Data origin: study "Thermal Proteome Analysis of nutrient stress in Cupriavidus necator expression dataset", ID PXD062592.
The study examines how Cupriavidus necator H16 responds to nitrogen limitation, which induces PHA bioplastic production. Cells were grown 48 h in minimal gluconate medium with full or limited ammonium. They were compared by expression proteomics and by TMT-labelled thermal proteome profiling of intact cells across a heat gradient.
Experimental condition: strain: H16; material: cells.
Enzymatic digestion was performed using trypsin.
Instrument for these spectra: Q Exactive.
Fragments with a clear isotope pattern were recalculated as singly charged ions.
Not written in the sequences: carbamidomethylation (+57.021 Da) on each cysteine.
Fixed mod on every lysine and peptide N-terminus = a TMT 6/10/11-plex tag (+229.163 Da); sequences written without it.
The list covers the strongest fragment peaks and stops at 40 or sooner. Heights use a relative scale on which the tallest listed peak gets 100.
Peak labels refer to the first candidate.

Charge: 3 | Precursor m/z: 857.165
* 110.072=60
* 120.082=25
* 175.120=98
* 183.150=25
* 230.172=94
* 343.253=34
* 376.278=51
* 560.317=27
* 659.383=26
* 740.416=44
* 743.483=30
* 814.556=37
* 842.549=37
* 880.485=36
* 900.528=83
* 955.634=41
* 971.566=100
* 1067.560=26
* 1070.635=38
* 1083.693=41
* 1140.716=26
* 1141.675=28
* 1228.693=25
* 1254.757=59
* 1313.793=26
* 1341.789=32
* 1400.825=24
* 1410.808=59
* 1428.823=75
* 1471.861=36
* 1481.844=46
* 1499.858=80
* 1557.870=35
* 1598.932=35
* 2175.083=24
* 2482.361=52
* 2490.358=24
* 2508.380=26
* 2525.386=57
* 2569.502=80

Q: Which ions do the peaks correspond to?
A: 971.566 is y10 | 175.120 is y1 | 230.172 is whole tag | 900.528 is y9 | 2569.502 is prec | 1499.858 is b12 | 1428.823 is b11 | 1254.757 is b9 | 1410.808 is b11-H2O | 1481.844 is b12-H2O | 955.634 is b6 | 1083.693 is b7 | 1070.635 is y11 | 842.549 is b5 | 814.556 is a5 | 1471.861 is a12 | 1598.932 is b13 | 1341.789 is b10 | 743.483 is b4 | 1141.675 is y12 | 560.317 is y5 | 659.383 is y6 | 1140.716 is b8 | 1313.793 is a10 | 120.082 is Imm-F | 1400.825 is a11

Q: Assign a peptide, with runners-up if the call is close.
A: RIPFVLQGNSSAVAGALVSAINR 0.99

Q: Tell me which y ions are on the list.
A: y1, y5, y6, y9, y10, y11 and y12.

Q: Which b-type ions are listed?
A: b4, b5, b6, b7, b8, b9, b10, b11, b12 and b13.

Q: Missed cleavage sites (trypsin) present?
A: Yes: after R1 (1 in all).

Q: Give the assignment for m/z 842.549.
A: That peak, m/z 842.549, is b5: the first 5 residues (RIPFV), charge 1+.